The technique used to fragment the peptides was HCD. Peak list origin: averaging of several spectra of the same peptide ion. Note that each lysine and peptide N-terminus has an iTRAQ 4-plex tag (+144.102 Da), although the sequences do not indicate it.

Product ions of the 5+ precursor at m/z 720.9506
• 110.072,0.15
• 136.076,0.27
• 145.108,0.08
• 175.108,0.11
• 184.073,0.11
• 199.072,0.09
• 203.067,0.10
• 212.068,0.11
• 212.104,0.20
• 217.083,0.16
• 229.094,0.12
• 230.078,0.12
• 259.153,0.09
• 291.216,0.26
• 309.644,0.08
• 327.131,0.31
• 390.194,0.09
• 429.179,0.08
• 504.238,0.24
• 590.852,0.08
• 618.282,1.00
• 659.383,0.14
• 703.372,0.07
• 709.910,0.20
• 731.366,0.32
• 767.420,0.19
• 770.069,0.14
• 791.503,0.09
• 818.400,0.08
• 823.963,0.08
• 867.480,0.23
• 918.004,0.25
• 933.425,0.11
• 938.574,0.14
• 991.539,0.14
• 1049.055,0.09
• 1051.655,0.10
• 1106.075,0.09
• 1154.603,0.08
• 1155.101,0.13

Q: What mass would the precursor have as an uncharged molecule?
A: Neutral mass: 3599.717 Da; formula: (m/z − 1.00728) × 5.

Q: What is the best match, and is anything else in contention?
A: NMNNISDTDGSPNDFTSIDTHELFNNKK (0.99)

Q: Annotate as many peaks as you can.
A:
* 110.072 = imm(H)
* 145.108 = whole tag
* 199.072 = internal DT-H2O
* 203.067 = internal SD
* 212.104 = internal PN
* 217.083 = internal DT
* 229.094 = internal NN
* 230.078 = internal ND
* 259.153 = b1+
* 291.216 = y1+
* 327.131 = internal PND
* 390.194 = b2+
* 504.238 = b3+
* 590.852 = y7++
* 618.282 = b4+
* 659.383 = y8++
* 703.372 = a5+
* 709.910 = y9++
* 731.366 = b5+
* 767.420 = y10++
* 770.069 = y17+++
* 791.503 = y4+
* 818.400 = b6+
* 823.963 = y11++
* 867.480 = y12++
* 918.004 = y13++
* 933.425 = b7+
* 938.574 = y5+
* 991.539 = y14++
* 1049.055 = y15++
* 1051.655 = y6+
* 1106.075 = y16++
* 1154.603 = y17++
* 1155.101 = y17++ M+1